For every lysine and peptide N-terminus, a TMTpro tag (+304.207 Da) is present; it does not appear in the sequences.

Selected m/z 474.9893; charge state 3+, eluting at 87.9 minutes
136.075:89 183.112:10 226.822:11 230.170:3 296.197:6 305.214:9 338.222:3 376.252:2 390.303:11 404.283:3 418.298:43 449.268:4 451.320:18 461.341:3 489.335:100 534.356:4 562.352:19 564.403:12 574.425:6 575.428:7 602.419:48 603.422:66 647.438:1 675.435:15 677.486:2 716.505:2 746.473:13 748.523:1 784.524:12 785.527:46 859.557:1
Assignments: 451.320: y1 +K; 564.403: y2 +L; 677.486: y3 +L; 748.523: y4 +A; 449.268: b2 +SG; 562.352: b3 +I; 675.435: b4 +L; 746.473: b5 +A; 859.557: b6 +L; 534.356: a3; 647.438: a4; 305.214: whole tag
Putative peptide: SGILALLK
Conf.: near certain
Alternative assignments: none in contention
PTMs: only the fixed ones
Chemical formula: C54[13C]14H121N11[15N]4O16
Mass error: -0.4 ppm
Matched intensity: 18%
Bond coverage: 6 of 7
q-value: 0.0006
Measured neutral mass: 1421.946 Da
Residues the ladder does not order: S1-G2

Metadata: The digest was prepared with trypsin. The peptides were measured on Orbitrap Fusion Lumos.